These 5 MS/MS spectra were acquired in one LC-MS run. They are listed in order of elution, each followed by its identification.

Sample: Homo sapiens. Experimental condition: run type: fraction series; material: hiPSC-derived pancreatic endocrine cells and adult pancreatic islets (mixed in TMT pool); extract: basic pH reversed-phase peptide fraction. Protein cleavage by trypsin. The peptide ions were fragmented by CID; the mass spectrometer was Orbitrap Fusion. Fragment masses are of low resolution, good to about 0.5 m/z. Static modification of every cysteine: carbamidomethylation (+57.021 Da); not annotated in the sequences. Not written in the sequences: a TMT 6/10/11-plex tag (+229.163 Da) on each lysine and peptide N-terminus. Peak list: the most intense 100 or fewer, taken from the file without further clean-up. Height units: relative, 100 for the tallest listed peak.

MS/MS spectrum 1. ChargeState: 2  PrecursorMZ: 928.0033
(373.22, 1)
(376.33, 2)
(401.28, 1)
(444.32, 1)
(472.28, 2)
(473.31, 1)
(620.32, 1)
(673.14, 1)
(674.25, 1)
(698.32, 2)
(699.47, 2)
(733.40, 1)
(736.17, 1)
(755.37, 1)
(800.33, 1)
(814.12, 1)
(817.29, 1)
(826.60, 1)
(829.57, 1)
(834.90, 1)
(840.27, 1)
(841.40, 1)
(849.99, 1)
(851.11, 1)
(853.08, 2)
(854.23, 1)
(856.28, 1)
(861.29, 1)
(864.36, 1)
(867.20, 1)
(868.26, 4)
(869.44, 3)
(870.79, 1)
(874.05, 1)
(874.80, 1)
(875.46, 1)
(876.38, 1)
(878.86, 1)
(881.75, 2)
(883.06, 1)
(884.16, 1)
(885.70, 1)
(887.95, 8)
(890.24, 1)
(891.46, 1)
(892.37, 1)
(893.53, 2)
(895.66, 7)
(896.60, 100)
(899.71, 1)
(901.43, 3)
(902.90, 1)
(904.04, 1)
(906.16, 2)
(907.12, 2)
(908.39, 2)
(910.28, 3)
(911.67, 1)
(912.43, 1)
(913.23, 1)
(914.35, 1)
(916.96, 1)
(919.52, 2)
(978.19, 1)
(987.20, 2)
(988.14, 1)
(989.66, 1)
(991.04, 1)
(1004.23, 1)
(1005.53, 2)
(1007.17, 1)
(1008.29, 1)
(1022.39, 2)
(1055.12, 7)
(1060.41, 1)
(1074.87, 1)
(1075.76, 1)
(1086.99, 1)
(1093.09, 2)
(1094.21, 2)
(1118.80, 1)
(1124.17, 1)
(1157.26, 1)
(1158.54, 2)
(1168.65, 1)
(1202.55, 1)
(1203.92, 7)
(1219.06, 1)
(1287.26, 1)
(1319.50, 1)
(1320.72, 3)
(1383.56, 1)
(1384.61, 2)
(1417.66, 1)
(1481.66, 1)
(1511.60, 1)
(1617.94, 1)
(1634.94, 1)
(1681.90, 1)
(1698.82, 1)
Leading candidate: GNAPEGLPQLM(+15.99)EVVR
Reliability: fairly confident
Precursor mass error: +2.6 ppm; Matched intensity: 2%; Backbone bonds with an ion: 1 of 14; Neutral mass: 1853.992 Da
Ions assigned: b7 868.26

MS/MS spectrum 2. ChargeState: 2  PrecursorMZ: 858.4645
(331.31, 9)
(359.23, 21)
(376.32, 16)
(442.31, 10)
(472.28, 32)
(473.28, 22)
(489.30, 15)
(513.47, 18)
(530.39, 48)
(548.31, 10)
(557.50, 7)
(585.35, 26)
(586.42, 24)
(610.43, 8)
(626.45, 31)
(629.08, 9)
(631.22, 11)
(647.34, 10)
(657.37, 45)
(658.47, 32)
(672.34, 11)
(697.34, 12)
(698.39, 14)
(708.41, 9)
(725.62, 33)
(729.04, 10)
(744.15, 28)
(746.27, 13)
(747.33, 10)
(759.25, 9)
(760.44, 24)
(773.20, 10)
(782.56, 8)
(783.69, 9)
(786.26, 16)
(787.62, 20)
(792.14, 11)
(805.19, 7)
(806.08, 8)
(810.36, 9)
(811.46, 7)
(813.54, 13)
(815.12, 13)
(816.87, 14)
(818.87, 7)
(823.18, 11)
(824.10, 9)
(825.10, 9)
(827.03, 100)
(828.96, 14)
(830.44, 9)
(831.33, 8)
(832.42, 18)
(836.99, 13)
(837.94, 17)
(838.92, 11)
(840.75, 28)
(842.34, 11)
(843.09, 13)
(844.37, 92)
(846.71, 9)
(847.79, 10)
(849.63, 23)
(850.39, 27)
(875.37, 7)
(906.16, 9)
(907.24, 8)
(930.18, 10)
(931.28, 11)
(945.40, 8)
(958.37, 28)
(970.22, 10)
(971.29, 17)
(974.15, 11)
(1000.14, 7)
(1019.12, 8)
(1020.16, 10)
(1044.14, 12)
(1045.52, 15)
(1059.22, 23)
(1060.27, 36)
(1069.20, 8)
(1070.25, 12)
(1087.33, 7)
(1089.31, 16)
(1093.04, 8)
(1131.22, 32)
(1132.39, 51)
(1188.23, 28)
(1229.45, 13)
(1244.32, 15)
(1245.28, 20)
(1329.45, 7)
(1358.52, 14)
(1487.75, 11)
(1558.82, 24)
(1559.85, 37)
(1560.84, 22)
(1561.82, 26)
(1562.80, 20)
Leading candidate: SACVVCLSSFK
Reliability: fairly confident
Precursor mass error: -0.4 ppm; Matched intensity: 10%; Backbone bonds with an ion: 7 of 10; Neutral mass: 1714.914 Da
Ions assigned: y1-NH3 359.23, y1 376.32, b3-H2O 530.39, b3 548.31, y3 610.43, b4 647.34, y4 697.34, b5 746.27, y5 810.36, p-H2O²⁺ 849.63

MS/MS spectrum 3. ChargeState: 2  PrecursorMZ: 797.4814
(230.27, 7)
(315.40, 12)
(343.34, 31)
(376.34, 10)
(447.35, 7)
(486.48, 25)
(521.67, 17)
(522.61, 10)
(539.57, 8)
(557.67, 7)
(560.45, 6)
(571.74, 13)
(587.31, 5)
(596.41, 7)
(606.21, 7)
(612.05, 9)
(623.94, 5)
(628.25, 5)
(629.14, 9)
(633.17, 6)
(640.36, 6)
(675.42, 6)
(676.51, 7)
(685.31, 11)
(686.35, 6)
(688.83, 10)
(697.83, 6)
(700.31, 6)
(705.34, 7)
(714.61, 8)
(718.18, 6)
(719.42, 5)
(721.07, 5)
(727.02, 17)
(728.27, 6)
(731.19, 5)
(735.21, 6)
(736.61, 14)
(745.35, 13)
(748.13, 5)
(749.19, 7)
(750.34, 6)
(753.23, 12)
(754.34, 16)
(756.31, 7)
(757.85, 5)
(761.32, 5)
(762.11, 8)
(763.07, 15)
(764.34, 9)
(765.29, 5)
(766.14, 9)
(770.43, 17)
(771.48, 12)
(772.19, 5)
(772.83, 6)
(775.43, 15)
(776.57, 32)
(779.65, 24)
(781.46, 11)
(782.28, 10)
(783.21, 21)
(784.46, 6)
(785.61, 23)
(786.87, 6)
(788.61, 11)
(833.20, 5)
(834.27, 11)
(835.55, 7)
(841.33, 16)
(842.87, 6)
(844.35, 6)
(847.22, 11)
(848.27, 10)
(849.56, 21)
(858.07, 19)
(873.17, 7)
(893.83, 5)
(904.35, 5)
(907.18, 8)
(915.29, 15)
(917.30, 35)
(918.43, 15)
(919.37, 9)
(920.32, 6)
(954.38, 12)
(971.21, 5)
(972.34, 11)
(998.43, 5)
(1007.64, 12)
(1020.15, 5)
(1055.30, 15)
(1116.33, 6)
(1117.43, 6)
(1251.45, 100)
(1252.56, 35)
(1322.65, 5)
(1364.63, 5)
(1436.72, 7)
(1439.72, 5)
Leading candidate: LPVTLSSAGPVAPR
Reliability: confident
Precursor mass error: +1.9 ppm; Matched intensity: 24%; Backbone bonds with an ion: 6 of 13; Neutral mass: 1592.948 Da
Ions assigned: y3 or b1 343.34, b4 640.36, b5-H2O 735.21, b5 753.23, y8 754.34, p-H2O²⁺ 788.61, y9 841.33, y10 954.38, b8 998.43, y11 or b9 1055.30, y13 1251.45, y13 isotope 1252.56, b12 1322.65

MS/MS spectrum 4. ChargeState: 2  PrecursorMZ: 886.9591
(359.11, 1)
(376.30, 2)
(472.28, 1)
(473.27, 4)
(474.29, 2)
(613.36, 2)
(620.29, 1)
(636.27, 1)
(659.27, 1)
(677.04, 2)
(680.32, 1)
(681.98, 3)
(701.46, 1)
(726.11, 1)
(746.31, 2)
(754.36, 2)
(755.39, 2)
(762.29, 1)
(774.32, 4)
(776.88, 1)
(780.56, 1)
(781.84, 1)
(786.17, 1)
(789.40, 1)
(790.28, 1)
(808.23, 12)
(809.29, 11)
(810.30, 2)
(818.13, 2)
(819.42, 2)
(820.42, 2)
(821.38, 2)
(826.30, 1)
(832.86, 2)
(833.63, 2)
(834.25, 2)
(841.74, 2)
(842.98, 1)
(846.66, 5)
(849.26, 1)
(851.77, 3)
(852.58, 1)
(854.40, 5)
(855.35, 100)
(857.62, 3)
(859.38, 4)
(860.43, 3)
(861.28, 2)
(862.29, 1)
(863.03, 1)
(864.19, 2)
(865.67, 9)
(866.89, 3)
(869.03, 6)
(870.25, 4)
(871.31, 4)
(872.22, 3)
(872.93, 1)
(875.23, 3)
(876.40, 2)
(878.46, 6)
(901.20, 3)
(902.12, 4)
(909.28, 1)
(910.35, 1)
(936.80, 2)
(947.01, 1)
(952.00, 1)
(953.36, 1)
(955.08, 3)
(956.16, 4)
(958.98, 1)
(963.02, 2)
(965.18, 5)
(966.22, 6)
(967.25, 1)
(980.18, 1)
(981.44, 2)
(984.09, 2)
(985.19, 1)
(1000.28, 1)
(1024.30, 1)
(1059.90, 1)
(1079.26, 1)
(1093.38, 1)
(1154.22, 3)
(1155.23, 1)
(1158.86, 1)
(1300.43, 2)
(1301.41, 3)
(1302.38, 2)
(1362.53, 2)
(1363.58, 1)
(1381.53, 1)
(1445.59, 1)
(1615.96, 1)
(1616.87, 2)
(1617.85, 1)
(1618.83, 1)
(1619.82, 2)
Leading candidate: VCFGDFPTM(+15.99)PK
Reliability: fairly confident
Precursor mass error: -0.4 ppm; Matched intensity: 8%; Backbone bonds with an ion: 4 of 10; Neutral mass: 1771.904 Da
Ions assigned: y1 376.30, y2 473.27, y2 isotope 474.29, b5 808.23, b6 955.08, y6 965.18

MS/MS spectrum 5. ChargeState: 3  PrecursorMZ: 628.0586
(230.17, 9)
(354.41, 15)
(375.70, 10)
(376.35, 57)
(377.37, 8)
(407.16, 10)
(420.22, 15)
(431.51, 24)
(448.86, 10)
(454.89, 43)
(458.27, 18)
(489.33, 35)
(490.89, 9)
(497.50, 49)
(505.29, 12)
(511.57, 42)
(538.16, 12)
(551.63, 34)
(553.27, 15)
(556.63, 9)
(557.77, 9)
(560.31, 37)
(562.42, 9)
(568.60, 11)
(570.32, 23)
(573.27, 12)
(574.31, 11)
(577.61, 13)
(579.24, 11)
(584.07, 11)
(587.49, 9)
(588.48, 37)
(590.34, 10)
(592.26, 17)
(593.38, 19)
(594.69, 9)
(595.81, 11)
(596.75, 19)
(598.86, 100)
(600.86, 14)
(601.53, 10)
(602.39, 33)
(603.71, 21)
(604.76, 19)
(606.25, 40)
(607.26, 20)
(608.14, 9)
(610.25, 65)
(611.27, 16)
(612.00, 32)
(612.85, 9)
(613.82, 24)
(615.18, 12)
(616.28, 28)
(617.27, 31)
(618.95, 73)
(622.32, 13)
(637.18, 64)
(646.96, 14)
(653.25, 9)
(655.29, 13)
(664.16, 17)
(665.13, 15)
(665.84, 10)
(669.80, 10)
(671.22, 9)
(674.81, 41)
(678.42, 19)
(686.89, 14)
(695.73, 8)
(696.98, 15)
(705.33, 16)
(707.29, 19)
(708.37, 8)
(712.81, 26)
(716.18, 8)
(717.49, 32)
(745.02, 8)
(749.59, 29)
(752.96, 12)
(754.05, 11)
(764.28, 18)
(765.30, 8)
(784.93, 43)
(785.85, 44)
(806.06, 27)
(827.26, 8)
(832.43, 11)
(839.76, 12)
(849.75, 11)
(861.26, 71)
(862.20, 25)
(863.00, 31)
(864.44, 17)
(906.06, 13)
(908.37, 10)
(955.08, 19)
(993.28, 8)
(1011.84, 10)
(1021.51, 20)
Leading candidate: VRPVLNLPGPGPALPR
Reliability: confident
Precursor mass error: +1.3 ppm; Matched intensity: 26%; Backbone bonds with an ion: 9 of 15; Neutral mass: 1881.154 Da
Ions assigned: y9²⁺ 431.51, b6²⁺ 454.89, b7²⁺ 511.57, y5 553.27, b8²⁺ 560.31, b9²⁺ 588.48, y12²⁺ 601.53, y6 610.25, y6 isotope 611.27, p-H2O³⁺ 622.32, b10²⁺ 637.18, y7 707.29, y7 isotope 708.37, b13²⁺ 749.59, b14²⁺ 806.06, y9 861.26, y9 isotope 862.20